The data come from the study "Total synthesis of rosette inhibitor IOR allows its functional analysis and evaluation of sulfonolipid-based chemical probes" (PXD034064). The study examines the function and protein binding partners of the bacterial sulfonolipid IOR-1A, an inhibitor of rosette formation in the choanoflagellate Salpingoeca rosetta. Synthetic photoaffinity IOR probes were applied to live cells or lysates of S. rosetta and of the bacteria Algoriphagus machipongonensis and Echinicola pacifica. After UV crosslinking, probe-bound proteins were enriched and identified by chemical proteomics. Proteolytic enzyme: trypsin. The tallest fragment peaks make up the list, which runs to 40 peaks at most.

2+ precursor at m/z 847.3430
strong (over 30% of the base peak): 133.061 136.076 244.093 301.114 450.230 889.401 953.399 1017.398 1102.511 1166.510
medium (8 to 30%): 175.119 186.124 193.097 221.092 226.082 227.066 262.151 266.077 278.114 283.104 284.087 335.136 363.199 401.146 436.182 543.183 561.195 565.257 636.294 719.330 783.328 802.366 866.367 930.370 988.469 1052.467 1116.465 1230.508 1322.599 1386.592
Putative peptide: DQGYNVSM[Oxidation]M[Oxidation]ADSTSR (confidence 99%)
Modifications: oxidation on M8 and oxidation on M9
Chemical formula: C65H104N20O29S2
Theoretical neutral mass: 1692.6720 Da
Precursor mass error: -0.3 ppm
Share of listed intensity explained: 76%
Bond coverage: 13 of 14
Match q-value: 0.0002
Protein's organism: Salpingoeca rosetta
Neutral mass: 1692.671 Da
Order taken from the database: D1-Q2
What each peak is: 136.076 is immonium Y, 175.119 is y1, 193.097 is int(GY-CO), 221.092 is int(GY), 226.082 is b2-H2O, 227.066 is b2-NH3, 244.093 is b2, 262.151 is y2, 278.114 is int(YN), 283.104 is b3-H2O, 284.087 is b3-NH3, 301.114 is b3, 335.136 is int(GYN), 363.199 is y3, 450.230 is y4, 561.195 is b5-NH3, 565.257 is y5, 636.294 is y6, 719.330 is y7-CH4SO, 783.328 is y7, 866.367 is y8-CH4SO, 930.370 is y8, 953.399 is y9-CH4SO, 1017.398 is y9, 1052.467 is y10-CH4SO, 1116.465 is y10, 1166.510 is y11-CH4SO, 1230.508 is y11, 1386.592 is y13-CH4SO